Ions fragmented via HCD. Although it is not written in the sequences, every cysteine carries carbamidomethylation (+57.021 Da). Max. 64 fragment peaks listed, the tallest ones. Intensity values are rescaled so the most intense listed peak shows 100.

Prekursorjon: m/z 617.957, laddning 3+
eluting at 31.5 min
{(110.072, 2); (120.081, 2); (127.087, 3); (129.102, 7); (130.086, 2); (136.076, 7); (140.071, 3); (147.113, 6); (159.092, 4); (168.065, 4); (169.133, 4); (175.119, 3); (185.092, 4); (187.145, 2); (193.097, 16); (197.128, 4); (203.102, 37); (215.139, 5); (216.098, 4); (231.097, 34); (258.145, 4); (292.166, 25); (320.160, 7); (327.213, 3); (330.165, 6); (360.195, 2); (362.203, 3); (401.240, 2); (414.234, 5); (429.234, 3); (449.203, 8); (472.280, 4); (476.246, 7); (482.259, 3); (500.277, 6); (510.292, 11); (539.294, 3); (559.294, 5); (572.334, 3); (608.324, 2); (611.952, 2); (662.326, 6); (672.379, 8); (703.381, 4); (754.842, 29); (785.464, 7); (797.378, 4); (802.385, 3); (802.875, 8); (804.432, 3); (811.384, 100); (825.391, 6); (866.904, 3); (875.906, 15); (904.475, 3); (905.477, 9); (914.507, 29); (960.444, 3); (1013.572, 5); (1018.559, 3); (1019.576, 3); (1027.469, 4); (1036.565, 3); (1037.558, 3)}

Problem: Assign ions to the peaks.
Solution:
129.102: y1-H2O
130.086: y1-NH3
136.076: immonium Y
147.113: y1
159.092: immonium W
203.102: a2
216.098: internal SQ
231.097: b2
258.145: y2-NH3
327.213: internal LGR
362.203: y3
476.246: y4
539.294: b5-H2O
611.952: prec-H2O^3
662.326: y5
754.842: y12^2
802.385: y13-H2O^2
802.875: y13-NH3^2
811.384: y13^2
825.391: y6
866.904: y14-H2O^2
875.906: y14^2
1027.469: b9

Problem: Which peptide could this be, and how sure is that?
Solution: TELGRPDEEYWNSQK
ID confidence: 99%
Next best: none in contention

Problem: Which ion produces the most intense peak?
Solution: The ion y13^2 gives the peak at m/z 811.384; it corresponds to the last 13 residues (LGRPDEEYWNSQK), charge 2+.

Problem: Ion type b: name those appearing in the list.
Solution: b2 and b9.

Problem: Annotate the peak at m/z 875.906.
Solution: Ion: y14^2. m/z: 875.906. Corresponds to the last 14 residues (ELGRPDEEYWNSQK), charge 2+.